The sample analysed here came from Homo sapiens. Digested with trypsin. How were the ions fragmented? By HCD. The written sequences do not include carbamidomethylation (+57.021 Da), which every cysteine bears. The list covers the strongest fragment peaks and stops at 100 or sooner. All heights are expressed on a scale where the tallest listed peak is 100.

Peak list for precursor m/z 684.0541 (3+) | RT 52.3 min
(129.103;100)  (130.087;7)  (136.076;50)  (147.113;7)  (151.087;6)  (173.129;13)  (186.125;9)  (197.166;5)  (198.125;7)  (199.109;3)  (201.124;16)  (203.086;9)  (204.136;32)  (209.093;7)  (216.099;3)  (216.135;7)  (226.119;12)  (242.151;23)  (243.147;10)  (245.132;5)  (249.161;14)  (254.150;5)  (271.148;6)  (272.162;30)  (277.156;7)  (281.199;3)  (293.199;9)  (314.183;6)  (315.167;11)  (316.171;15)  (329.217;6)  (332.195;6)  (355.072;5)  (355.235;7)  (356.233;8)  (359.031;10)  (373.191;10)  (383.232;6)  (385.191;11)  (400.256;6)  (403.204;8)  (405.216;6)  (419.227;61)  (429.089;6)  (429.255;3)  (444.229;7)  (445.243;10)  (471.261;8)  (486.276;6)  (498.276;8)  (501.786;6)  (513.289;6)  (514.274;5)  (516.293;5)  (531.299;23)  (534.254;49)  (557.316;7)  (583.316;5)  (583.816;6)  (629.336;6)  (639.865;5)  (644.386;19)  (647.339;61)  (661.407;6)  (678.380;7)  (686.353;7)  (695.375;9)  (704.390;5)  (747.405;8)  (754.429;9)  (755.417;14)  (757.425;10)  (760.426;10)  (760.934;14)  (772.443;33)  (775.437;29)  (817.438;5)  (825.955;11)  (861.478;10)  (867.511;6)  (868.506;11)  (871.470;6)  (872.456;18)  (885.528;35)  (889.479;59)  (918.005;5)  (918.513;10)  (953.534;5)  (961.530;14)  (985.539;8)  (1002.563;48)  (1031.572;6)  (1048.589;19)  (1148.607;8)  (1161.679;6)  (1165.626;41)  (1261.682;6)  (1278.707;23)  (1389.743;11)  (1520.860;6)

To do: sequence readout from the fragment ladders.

The precursor has m/z 684.0541 and charge 3+, which gives a neutral mass of 2049.140 Da.

y series, C-terminal end first, starting from the mass of water plus a proton (19.018):
y1 147.113: +128.095 = K
y2 204.136: +57.023 = G
y3 332.195: +128.059 = Q
y4 419.227: +87.032 = S
y5 534.254: +115.027 = D
y6 647.339: +113.085 = L/I
y7 775.437: +128.098 = K
y8 889.479: +114.042 = N
y9 1002.563: +113.084 = L/I
y10 1165.626: +163.063 = Y
y11 1278.707: +113.081 = L/I
Step from the last y ion to MH+: 771.44 = a gap of unknown composition

Reading from the N-terminal end, the b series starts at a proton (1.007):
b2 216.135: +215.128 = a mass that would fit K + S
b3 329.217: +113.082 = L/I
b4 400.256: +71.039 = A
b5 531.299: +131.043 = M
b6 644.386: +113.087 = L/I
b7 772.443: +128.057 = Q
b8 885.528: +113.085 = L/I
b9 1048.589: +163.061 = Y
b10 1161.679: +113.090 = L/I

Result: [gap 215.128]LAMLQLYLNKLDSQGK, incomplete where a mass is shown. Each L may be isoleucine.

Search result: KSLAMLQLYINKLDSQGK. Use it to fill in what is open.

KS weighs 215.127, for the gap of 215.128.
Whole peptide: calculated 2049.129 Da, measured 2049.140.

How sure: 0.99
Interpreted peaks: 147.113 y1; 204.136 y2; 332.195 y3; 419.227 y4; 534.254 y5; 647.339 y6; 775.437 y7; 889.479 y8; 445.243 y8^2; 1002.563 y9; 501.786 y9^2; 1165.626 y10; 583.316 y10^2; 1278.707 y11; 639.865 y11^2; 760.426 y13^2; 825.955 y14^2; 861.478 y15^2; 918.005 y16^2; 961.530 y17^2; 216.135 b2; 329.217 b3; 400.256 b4; 531.299 b5; 644.386 b6; 772.443 b7; 885.528 b8; 1048.589 b9; 1161.679 b10; 129.103 y1-H2O; 130.087 y1-NH3; 186.125 y2-H2O; 315.167 y3-NH3; 629.336 y6-H2O; 757.425 y7-H2O; 871.470 y8-H2O; 872.456 y8-NH3; 985.539 y9-NH3; 1148.607 y10-NH3; 1261.682 y11-NH3; 1389.743 y12-NH3; 695.375 y12-NH3^2; 817.438 y14-NH3^2; 198.125 b2-H2O; 199.109 b2-NH3; 383.232 b4-NH3; 513.289 b5-H2O; 514.274 b5-NH3; 314.183 b6-NH3^2; 754.429 b7-H2O; 755.417 b7-NH3; 867.511 b8-H2O; 868.506 b8-NH3; 1031.572 b9-NH3; 516.293 b9-NH3^2; 678.380 prec-NH3^3; 173.129 internal SL-CO; 201.124 internal SL; 203.086 internal AM; 216.099 internal SQ; 242.151 internal LQ; 243.147 internal NK; 245.132 internal ML; 249.161 internal LY-CO; 254.150 internal SLA-H2O; 272.162 internal SLA; 277.156 internal LY; 316.171 internal LAM; 355.235 internal LQL; 356.233 internal INK; 373.191 internal MLQ; 403.204 internal SLAM; 405.216 internal QLY; 429.255 internal LAML; 444.229 internal AMLQ; 471.261 internal NKLD; 486.276 internal MLQL; 136.076 imm. Y; 583.816 y10^2 13C; 760.934 y13^2 13C; 918.513 y16^2 13C